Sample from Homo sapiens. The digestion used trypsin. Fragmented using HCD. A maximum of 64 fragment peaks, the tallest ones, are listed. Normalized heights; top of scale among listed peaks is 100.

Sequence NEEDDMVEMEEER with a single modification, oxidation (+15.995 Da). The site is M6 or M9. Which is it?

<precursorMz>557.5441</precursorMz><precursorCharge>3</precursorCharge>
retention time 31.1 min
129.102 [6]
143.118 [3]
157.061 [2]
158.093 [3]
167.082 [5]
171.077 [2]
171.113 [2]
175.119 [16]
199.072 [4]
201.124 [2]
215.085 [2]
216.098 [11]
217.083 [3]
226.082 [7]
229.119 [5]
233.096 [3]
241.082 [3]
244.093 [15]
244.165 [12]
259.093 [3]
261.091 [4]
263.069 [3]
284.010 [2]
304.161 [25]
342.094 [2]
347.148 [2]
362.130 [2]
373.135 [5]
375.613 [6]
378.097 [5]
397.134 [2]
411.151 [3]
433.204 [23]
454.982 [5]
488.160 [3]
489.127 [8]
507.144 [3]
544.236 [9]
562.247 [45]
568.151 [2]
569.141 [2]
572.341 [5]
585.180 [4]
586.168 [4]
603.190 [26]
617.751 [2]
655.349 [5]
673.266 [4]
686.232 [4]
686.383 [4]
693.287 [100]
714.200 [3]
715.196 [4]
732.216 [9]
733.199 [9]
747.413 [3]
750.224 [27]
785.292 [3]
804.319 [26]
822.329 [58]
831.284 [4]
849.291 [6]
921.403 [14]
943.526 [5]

NEEDDM[Oxidation]VEMEEER, with M6 as the site. What is seen for y5 at 693.287, b6 at 750.224 and y6 at 822.329 fits M6 and does not fit M9.

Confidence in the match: 99%
Fragment ions: 175.119 is y1, 304.161 is y2, 433.204 is y3, 562.247 is y4, 693.287 is y5, 347.148 is y5^2, 822.329 is y6, 921.403 is y7, 244.093 is b2, 373.135 is b3, 488.160 is b4, 603.190 is b5, 750.224 is b6, 849.291 is b7, 158.093 is y1-NH3, 544.236 is y4-H2O, 804.319 is y6-H2O, 226.082 is b2-H2O, 585.180 is b5-H2O, 586.168 is b5-NH3, 732.216 is b6-H2O, 733.199 is b6-NH3, 785.292 is b7-CH4SO, 831.284 is b7-H2O, 216.098 is a2, 201.124 is internal-VE-CO, 229.119 is internal-VE, 233.096 is internal-EM-CO, 241.082 is internal-EE-H2O, 259.093 is internal-EE, 261.091 is internal-EM, 263.069 is internal-DM[Oxidation], 378.097 is internal-DDM[Oxidation]